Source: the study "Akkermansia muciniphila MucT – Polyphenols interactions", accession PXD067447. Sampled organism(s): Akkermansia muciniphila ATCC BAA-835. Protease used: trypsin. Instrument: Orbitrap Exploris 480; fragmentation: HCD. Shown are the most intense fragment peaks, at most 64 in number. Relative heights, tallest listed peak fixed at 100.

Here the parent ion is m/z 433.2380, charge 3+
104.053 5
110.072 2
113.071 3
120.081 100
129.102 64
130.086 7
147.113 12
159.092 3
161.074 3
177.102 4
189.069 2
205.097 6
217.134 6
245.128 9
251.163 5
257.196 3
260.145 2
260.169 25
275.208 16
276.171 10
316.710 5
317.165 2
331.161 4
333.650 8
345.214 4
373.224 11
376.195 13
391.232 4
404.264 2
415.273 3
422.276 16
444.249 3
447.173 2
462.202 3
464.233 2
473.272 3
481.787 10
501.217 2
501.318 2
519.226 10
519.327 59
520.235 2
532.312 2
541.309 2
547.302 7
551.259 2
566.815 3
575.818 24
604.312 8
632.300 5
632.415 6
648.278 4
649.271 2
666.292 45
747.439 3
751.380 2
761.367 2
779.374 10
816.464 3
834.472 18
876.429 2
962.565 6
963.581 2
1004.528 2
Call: FGMKSDLPFKK - very high
PTMs: none; Calculated mass: 1296.6900 Da; Error: +1.6 ppm; Backbone bonds with an ion: 10 of 10; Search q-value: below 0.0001; Measured neutral mass: 1296.692 Da
Peak labels: 147.113 y1 +K, 275.208 y2 +K, 422.276 y3 +F, 519.327 y4 +P, 260.169 y4^2, 632.415 y5 +L, 316.710 y5^2, 747.439 y6 +D, 834.472 y7 +S, 962.565 y8 +K, 481.787 y8^2, 547.302 y9^2 +M, 575.818 y10^2 +G, 205.097 b2 +FG, 464.233 b4 +MK, 551.259 b5 +S, 666.292 b6 +D, 333.650 b6^2, 779.374 b7 +L, 876.429 b8 +P, 129.102 y1-H2O, 130.086 y1-NH3, 257.196 y2-H2O, 404.264 y3-H2O, 501.318 y4-H2O, 816.464 y7-H2O, 473.272 y8-NH3^2, 566.815 y10-H2O^2, 648.278 b6-H2O, 649.271 b6-NH3, 761.367 b7-H2O, 177.102 a2, 751.380 a7, 161.074 int. GM-CO, 189.069 int. GM, 217.134 int. PF-CO, 245.128 int. PF, 260.145 int. MK, 276.171 int. FK, 317.165 int. GMK, 331.161 int. KSD, 373.224 int. PFK, 444.249 int. KSDL, 462.202 int. MKSD, 104.053 imm(M), 120.081 imm(F)